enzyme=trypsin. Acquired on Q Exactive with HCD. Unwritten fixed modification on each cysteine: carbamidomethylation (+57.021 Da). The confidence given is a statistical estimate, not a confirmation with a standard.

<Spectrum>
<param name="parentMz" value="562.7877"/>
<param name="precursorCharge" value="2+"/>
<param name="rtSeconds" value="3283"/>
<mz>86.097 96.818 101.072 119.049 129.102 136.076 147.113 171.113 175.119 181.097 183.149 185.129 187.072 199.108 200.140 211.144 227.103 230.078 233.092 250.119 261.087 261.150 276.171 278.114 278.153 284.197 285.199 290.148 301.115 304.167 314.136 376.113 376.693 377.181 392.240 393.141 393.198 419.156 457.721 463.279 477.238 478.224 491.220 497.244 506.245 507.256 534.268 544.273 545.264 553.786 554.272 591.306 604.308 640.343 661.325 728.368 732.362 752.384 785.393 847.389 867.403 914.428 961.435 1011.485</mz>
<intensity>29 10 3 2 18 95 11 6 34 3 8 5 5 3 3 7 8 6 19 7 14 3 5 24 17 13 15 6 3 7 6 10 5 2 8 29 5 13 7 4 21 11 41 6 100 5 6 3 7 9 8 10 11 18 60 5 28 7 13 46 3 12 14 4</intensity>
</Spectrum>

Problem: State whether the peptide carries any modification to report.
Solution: No, there is none to report.

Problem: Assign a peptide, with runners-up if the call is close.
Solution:
  LPEGHLTSDR - 0.99

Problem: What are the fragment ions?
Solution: {"imm. L/I": 86.10, "y1": 175.12, "a2": 183.15, "b2": 211.14, "y2": 290.15, "y3": 377.18, "y7^2": 393.20, "y8^2": 457.72, "y4": 478.22, "y9-18^2": 497.24, "y9^2": 506.25, "b5": 534.27, "prec-18^2": 553.79, "prec-17^2": 554.27, "y5": 591.31, "y6": 728.37, "y7": 785.39, "y8": 914.43, "y9": 1011.49}

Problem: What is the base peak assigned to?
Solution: The peak at m/z 506.245 is assigned to y9^2, which represents the last 9 residues (PEGHLTSDR), charge 2+.

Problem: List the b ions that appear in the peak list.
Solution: b2 and b5.